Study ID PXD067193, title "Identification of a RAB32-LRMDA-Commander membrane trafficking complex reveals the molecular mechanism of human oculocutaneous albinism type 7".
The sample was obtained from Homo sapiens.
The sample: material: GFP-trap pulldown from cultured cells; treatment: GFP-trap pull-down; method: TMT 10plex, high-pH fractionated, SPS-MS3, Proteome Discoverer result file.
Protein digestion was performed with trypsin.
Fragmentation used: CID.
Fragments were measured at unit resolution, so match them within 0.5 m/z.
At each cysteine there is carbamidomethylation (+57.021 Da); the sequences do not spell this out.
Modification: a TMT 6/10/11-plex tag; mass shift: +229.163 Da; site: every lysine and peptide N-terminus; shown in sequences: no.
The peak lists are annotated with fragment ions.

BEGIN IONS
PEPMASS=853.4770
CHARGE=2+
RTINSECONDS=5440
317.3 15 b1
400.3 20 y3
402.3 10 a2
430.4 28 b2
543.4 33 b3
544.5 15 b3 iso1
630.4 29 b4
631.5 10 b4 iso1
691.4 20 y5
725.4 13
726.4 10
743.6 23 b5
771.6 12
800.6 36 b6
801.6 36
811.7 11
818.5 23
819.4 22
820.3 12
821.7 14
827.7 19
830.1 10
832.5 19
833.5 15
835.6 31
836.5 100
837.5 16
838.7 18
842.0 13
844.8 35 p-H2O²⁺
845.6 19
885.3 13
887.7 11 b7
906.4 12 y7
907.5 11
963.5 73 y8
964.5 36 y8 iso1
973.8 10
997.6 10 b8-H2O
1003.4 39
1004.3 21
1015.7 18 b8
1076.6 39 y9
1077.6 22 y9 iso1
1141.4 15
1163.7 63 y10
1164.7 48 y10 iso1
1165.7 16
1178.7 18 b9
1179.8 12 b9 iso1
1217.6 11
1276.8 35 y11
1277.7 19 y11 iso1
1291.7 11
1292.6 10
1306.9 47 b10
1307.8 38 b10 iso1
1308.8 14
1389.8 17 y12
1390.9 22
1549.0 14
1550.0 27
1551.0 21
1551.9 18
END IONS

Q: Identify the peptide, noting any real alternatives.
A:
#1 SLLSLGSQYQPQR: very high

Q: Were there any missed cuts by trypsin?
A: None.